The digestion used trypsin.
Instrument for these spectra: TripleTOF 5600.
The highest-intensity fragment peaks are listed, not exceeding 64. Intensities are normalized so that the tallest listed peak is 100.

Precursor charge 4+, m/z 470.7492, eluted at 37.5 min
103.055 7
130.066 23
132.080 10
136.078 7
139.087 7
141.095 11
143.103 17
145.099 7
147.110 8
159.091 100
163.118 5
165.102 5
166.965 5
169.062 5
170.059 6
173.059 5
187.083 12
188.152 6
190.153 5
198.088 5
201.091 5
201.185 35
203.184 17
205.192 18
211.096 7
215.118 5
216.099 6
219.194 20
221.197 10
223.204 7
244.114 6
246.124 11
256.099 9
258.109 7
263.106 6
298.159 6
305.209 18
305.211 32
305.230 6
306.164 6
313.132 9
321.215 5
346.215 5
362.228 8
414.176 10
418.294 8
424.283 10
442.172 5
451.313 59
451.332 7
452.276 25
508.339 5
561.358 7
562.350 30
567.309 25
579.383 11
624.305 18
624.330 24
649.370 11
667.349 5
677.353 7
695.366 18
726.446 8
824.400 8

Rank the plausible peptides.
(itraq8)-FDGAEGSWFQK(itraq8), probability 99%

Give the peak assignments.
159.091 = Imm-W | 258.109 = int GAE | 305.211 = intact tag | 424.283 = a1 | 451.313 = y1 | 452.276 = b1 | 562.350 = y2-NH3 | 567.309 = b2 | 579.383 = y2 | 624.330 = b3 | 677.353 = b4-H2O | 695.366 = b4 | 726.446 = y3 | 824.400 = b5